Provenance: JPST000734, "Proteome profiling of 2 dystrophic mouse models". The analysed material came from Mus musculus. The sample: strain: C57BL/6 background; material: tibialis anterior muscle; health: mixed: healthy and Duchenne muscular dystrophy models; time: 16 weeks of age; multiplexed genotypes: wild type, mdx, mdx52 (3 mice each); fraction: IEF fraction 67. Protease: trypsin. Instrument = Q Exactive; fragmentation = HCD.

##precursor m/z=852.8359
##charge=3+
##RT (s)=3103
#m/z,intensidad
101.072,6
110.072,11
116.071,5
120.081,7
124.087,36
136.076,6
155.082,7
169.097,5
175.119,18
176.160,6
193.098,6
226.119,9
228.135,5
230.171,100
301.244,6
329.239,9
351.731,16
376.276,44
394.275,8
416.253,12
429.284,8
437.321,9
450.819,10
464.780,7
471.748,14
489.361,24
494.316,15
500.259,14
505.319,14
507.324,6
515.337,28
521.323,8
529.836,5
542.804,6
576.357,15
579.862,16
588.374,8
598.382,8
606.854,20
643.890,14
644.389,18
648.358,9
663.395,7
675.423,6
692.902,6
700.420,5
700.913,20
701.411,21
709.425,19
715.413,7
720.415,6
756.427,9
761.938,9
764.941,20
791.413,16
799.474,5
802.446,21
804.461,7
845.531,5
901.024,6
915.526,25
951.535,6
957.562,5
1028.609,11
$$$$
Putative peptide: [+229.1629]-VK[+229.1629]TLEEQNQLLSAELGGLR (0.99)
Theoretical neutral mass: 2555.4688 Da
Explained intensity: 44%
Bonds covered: 12 of 18
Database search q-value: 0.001
Taxon: Mus musculus
Measured neutral mass: 2555.486 Da
What each peak is: 175.119 (y1), 515.337 (y5), 715.413 (y7), 802.446 (y8), 915.526 (y9), 1028.609 (y10), 329.239 (b1), 394.275 (b3++), 450.819 (b4++), 579.862 (b6++), 643.890 (b7++), 700.913 (b8++), 764.941 (b9++), 756.427 (b9-NH3++), 301.244 (a1), 228.135 (LGG internal), 101.072 (imm(Q)), 230.171 (cleaved tag), 644.389 (b7++ 13C), 701.411 (b8++ 13C)